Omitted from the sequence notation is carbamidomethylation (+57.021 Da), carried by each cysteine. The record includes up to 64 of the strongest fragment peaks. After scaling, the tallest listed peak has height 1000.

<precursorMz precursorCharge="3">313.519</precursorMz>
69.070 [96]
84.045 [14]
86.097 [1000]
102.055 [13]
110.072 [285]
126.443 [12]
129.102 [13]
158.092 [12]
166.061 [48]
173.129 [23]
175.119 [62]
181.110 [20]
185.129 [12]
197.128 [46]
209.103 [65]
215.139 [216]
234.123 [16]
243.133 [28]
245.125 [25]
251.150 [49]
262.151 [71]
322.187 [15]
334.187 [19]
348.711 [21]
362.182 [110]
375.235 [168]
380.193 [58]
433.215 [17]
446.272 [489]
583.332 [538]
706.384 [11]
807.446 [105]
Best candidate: IEIHALSR
Confidence: near certain
PTMs: none | Chemical formula: C41H71N13O12 | Theoretical neutral mass: 937.5345 Da | Matched intensity: 92% | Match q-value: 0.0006 | Taxon: Sordaria macrospora
Ions assigned:
69.070 [96] [unassigned]
84.045 [14] [Imm-E-H2O]
86.097 [1000] [Imm-L/I]
102.055 [13] [Imm-E]
110.072 [285] [Imm-H]
126.443 [12] [unassigned]
129.102 [13] [unassigned]
158.092 [12] [y1-NH3]
166.061 [48] [unassigned]
173.129 [23] [unassigned]
175.119 [62] [y1]
181.110 [20] [int HA-CO]
185.129 [12] [int AL]
197.128 [46] [unassigned]
209.103 [65] [int HA]
215.139 [216] [a2]
234.123 [16] [unassigned]
243.133 [28] [b2]
245.125 [25] [y2-NH3]
251.150 [49] [int IH]
262.151 [71] [y2]
322.187 [15] [int IHA]
334.187 [19] [unassigned]
348.711 [21] [y6++]
362.182 [110] [int EIH-H2O]
375.235 [168] [y3]
380.193 [58] [int EIH]
433.215 [17] [unassigned]
446.272 [489] [y4]
583.332 [538] [y5]
706.384 [11] [unassigned]
807.446 [105] [y7-H2O]

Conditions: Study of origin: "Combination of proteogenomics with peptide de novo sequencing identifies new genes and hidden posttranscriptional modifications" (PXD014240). The sample was sourced from Sordaria macrospora. Conditions of this sample: strain: R19027 (wild type); genotype: wild type; genome: PRJNA391581; material: mycelium; time: 7 days; medium: BMM liquid medium; method: trypsin digestion, pH 8. The sample was digested using trypsin.